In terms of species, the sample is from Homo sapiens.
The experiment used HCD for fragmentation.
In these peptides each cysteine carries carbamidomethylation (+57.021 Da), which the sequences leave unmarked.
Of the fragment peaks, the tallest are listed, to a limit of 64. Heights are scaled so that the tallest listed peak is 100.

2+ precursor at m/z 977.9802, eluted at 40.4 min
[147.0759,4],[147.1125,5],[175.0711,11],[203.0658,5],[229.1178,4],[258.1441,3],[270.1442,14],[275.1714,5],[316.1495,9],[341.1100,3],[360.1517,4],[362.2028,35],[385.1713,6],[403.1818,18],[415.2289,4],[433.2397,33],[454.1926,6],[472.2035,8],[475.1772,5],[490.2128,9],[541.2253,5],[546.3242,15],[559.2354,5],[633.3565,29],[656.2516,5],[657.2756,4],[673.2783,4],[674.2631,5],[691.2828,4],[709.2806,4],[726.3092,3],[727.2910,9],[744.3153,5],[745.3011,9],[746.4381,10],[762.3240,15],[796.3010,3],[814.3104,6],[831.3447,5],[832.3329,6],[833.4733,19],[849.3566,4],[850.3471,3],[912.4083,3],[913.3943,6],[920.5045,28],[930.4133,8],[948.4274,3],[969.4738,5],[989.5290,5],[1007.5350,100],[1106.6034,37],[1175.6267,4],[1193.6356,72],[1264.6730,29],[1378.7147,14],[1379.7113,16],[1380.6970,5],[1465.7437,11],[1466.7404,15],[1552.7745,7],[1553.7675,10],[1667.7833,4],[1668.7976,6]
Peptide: SSLDSSNASVSSSLSLASQK, 99%
Modified residues: none; Chemical formula: C78H135N23O35; Monoisotopic mass: 1953.9491 Da; Intensity explained: 90%; Protein: Calcium/calmodulin-dependent protein kinase type 1D (CAMK1D, Q8IU85); Protein positions: 326-345; Taxon: Homo sapiens; Observed mass: 1953.946 Da; Order taken from the database: L3-D4
Annotation:
y10 1007.5350
y12 1193.6356
y11 1106.6034
y3 362.2028
y4 433.2397
y13 1264.6730
y6 633.3565
y9 920.5045
y8 833.4733
b4 403.1818
y14 iso1 1379.7113
b8 762.3240
y5 546.3242
y15 iso1 1466.7404
b3-H2O 270.1442
y14 1378.7147
b2 175.0711
y15 1465.7437
y7 746.4381
y16 iso1 1553.7675
b8-NH3 745.3011
int SLD 316.1495
b5 490.2128
b10-H2O 930.4133
b5-H2O 472.2035
y16 1552.7745
b4-H2O 385.1713
b9-NH3 832.3329
b8-H2O 744.3153
precursor-NH3²⁺ 969.4738
b7-NH3 674.2631
b9-H2O 831.3447
y1 147.1125
b6-H2O 559.2354
int DS 203.0658
y2 275.1714
y10-H2O 989.5290
int LD 229.1178
b7-H2O 673.2783
b7 691.2828
y4-H2O 415.2289
a2 147.0759
y12-H2O 1175.6267
int SSNA 360.1517
b9 849.3566
y2-NH3 258.1441
b10 948.4274